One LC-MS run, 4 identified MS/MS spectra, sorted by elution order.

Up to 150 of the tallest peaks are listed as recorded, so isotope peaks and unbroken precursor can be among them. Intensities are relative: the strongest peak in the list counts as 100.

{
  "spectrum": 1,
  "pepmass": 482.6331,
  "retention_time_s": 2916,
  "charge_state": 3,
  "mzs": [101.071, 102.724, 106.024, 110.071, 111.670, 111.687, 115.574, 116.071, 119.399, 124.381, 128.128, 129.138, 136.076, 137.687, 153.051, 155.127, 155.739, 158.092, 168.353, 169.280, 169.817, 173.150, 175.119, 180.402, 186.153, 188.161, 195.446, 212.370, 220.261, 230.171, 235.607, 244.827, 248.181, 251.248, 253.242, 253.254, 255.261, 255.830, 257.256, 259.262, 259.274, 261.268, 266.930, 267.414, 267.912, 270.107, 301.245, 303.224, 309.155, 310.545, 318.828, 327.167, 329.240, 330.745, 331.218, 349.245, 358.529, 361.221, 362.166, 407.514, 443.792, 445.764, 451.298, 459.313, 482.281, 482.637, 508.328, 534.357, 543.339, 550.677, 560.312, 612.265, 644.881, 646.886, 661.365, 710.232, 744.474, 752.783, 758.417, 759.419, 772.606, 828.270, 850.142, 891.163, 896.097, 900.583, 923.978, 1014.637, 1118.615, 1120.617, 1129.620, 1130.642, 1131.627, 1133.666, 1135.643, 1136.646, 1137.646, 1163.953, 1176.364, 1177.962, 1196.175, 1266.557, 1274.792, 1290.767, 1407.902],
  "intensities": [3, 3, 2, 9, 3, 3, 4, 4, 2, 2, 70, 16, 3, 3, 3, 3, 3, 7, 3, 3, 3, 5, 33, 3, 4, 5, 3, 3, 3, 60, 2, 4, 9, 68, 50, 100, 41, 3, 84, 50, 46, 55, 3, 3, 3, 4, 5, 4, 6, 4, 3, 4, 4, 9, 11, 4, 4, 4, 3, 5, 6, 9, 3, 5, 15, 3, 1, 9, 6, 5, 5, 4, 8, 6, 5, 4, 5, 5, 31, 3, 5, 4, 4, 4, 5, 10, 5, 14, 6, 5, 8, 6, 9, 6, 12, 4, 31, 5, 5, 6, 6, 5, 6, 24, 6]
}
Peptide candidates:
1. [+229.1629]-TK[+229.1629]PTQASVR | 0.90
Identified fragments: Imm-Q (101.071), tag reporter (128.128), tag reporter (129.138), y1-NH3 (158.092), y1 (175.119), tag ion (230.171), a1 (303.224), b1 (331.218), y3 (361.221), b4²⁺ (443.792), p³⁺ (482.637), b6²⁺ (543.339), y5 (560.312), y6 (661.365), y7 (758.417), y7+i (759.419), b5 (1014.637)

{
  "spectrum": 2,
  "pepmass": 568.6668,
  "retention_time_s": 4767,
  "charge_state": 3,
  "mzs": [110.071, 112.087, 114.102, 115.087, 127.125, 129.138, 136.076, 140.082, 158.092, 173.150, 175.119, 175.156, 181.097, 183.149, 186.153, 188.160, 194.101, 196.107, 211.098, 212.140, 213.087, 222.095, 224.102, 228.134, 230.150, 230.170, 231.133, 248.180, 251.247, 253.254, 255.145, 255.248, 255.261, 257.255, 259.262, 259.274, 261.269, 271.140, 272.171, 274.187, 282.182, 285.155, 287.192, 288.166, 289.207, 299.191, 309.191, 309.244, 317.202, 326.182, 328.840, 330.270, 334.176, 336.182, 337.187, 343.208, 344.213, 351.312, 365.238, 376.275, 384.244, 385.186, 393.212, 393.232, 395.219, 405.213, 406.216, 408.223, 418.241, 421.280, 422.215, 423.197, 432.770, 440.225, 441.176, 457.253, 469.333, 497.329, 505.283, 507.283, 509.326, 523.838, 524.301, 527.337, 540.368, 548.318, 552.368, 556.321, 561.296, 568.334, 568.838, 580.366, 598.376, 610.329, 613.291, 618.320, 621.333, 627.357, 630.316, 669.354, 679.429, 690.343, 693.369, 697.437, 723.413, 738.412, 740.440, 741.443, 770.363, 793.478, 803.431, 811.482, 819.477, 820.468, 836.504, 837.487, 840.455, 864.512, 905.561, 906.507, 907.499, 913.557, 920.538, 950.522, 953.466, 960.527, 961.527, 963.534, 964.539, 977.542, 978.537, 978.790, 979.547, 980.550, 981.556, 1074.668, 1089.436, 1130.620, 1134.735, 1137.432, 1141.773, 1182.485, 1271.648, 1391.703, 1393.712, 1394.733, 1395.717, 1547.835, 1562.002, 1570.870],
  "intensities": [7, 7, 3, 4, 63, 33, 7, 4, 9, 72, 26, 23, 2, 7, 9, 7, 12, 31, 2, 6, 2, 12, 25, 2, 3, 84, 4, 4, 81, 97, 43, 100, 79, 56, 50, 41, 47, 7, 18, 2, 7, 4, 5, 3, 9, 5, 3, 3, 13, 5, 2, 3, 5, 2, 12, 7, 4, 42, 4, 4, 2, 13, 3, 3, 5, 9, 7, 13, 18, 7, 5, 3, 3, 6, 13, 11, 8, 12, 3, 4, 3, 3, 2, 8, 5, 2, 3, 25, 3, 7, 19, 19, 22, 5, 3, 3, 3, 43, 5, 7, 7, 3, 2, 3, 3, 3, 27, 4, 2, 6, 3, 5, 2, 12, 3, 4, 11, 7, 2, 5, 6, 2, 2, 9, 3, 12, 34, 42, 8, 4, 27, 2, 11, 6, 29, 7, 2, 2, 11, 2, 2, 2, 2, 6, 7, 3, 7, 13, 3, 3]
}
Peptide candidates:
1. [+229.1629]-YNK[+229.1629]PLPDGSVR | 0.90
Identified fragments: Imm-R-NH3 (112.087), tag reporter (127.125), tag reporter (129.138), Imm-Y (136.076), y1-NH3 (158.092), y1 (175.119), tag ion (230.170), y2 (274.187), y3-H2O (343.208), a1 (365.238), b1 (393.232), y4 (418.241), b3²⁺ (432.770), b2 (507.283), y6-NH3 (613.291), y6 (630.316), y8 (840.455), b5 (1074.668)

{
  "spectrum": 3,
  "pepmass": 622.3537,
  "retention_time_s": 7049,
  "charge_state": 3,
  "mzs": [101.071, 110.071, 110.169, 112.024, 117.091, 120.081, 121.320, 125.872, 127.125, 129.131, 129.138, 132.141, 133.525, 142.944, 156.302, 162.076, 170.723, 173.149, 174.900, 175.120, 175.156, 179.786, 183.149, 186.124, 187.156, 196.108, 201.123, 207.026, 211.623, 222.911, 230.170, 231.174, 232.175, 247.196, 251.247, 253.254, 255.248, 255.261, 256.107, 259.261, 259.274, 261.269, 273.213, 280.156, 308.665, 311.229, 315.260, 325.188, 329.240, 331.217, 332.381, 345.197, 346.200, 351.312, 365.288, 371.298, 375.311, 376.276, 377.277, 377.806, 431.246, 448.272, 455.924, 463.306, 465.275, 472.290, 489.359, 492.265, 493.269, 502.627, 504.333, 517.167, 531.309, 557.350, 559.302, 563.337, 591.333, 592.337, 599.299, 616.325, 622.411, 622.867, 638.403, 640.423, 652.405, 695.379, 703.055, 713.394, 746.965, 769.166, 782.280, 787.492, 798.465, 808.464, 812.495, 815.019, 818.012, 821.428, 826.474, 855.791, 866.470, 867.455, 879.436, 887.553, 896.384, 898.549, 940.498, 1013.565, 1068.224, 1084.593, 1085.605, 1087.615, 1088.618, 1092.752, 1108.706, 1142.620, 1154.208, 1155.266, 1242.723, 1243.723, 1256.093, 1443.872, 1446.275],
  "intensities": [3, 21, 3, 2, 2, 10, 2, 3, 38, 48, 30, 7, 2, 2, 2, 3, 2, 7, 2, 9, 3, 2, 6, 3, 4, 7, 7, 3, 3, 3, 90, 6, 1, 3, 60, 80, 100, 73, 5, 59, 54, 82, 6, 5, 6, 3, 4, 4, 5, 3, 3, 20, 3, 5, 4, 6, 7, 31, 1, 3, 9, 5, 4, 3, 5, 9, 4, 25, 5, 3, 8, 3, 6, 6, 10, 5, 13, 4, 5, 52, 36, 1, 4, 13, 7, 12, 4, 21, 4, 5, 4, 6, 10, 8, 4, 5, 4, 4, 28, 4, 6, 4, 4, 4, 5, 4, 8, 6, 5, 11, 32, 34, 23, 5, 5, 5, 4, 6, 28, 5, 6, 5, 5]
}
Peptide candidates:
1. [+229.1629]-SNQGPLNVLGSPPTVR | 0.90
Identified fragments: Imm-Q (101.071), tag reporter (127.125), tag reporter (129.131), tag reporter (129.138), y1 (175.120), tag ion (230.170), tag ion+i (231.174), tag ion+2i (232.175), b2 (431.246), y4 (472.290), a3 (531.309), b3 (559.302), b4-NH3 (599.299), b4 (616.325), b5-H2O (695.379), y7 (713.394), a6 (798.465), b6-H2O (808.464), b6 (826.474), b7 (940.498)

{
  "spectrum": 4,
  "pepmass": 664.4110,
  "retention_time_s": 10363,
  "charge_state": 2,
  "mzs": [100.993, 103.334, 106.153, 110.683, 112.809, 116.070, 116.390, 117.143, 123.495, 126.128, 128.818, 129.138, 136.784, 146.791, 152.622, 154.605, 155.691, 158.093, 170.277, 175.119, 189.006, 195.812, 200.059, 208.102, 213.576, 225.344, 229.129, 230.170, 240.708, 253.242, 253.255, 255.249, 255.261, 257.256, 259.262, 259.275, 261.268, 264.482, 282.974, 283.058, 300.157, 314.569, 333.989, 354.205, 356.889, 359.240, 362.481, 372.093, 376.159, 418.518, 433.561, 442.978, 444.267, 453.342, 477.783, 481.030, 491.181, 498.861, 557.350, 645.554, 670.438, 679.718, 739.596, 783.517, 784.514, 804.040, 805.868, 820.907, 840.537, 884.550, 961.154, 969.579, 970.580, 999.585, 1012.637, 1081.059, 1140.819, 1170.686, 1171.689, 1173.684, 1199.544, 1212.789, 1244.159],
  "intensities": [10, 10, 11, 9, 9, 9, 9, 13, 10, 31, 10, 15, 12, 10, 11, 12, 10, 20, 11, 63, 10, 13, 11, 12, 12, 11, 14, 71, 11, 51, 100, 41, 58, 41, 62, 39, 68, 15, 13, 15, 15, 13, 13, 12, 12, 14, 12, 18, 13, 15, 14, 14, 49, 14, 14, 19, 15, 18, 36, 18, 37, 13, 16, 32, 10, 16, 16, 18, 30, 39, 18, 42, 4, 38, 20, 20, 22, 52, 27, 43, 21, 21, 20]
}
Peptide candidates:
1. [+229.1629]-VDLLLGELAR | 0.99
Identified fragments: tag reporter (126.128), tag reporter (129.138), y1-NH3 (158.093), y1 (175.119), y2-NH3 (229.129), tag ion (230.170), internal-LGE (300.157), y3 (359.240), b2 (444.267), b3 (557.350), b4 (670.438), b5 (783.517), b5+i (784.514), b6 (840.537), y8 (884.550), b7 (969.579), b7+i (970.580), y9 (999.585)

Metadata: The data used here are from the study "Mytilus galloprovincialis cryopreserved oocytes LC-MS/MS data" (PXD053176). Organism: Mytilus galloprovincialis. Protein extraction, acetone precipitation, TCEP reduction, iodoacetamide alkylation, trypsin digestion, TMT10plex labelling, multiplexing and pre-fractionation into 8 fractions; LC-ESI-MS/MS on an LTQ Orbitrap Elite. Experimental condition: material: oocytes; multiplexed conditions: seawater control, DMSO 1.5 M, ethylene glycol 1.5 M, each cryoprotectant with flash freezing or monitored slow freezing; fraction: 6. Cleavage enzyme: trypsin. MS used: LTQ Orbitrap Elite.